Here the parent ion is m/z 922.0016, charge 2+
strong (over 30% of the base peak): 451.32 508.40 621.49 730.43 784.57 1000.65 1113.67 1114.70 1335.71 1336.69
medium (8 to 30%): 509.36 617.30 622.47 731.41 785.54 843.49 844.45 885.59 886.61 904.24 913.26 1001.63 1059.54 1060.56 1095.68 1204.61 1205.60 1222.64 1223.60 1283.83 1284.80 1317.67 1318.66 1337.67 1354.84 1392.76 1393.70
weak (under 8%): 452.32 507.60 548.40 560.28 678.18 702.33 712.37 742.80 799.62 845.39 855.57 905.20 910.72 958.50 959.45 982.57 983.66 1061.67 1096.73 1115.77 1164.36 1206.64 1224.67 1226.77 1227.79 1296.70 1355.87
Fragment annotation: 451.32 = y1+ +K(tmtpro); 508.40 = y2+ +G; 621.49 = y3+ +L; 784.57 = y4+ +Y; 885.59 = y5+ +T; 1000.65 = y6+ +D; 1113.67 = y7+ +L; 1226.77 = y8+ +I; 1283.83 = y9+ +G; 1354.84 = y10+ +A; 678.18 = y10++; 560.28 = b5+; 617.30 = b6+ +G; 730.43 = b7+ +I; 843.49 = b8+ +L; 958.50 = b9+ +D; 1059.54 = b10+ +T; 1222.64 = b11+ +Y; 1335.71 = b12+ +L; 1392.76 = b13+ +G; 982.57 = y6-H2O+; 1095.68 = y7-H2O+; 548.40 = y7-H2O++; 855.57 = y13-H2O++; 712.37 = b7-H2O+; 1204.61 = b11-H2O+; 1317.67 = b12-H2O+; 702.33 = a7+; 913.26 = prec-H2O++; 452.32 = y1+ isotope; 509.36 = y2+ isotope; 622.47 = y3+ isotope; 731.41 = b7+ isotope; 785.54 = y4+ isotope; 844.45 = b8+ isotope; 886.61 = y5+ isotope; 1001.63 = y6+ isotope; 1060.56 = b10+ isotope; 1114.70 = y7+ isotope; 1205.60 = b11-H2O+ isotope; 1223.60 = b11+ isotope; 1227.79 = y8+ isotope; 1284.80 = y9+ isotope; 1318.66 = b12-H2O+ isotope; 1336.69 = b12+ isotope; 1355.87 = y10+ isotope
Sequence: DMLEAGILDTYLGK(tmtpro)
Assignment confidence: confident, 99%
Molecular formula: C76[13C]7H136N16[15N]2O26S; Calculated mass: 1841.9769 Da; Precursor error: +6.3 ppm; Explained intensity: 88%; Protein's organism: Homo sapiens; Neutral mass: 1841.989 Da

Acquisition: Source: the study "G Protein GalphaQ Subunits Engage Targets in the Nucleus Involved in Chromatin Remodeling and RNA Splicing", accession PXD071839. Species: Homo sapiens. The sample: strain: HEK293A; material: cells; extract: streptavidin pulldown of biotinylated proteins; multiplexed conditions: Galphaq(Q209L)-TurboID, Galphaq(wild type)-TurboID, TurboID-CaaX control. Proteolytic enzyme: trypsin. Fragmentation: CID; instrument: Orbitrap Fusion. MS2 resolution: low (0.5 m/z tolerance).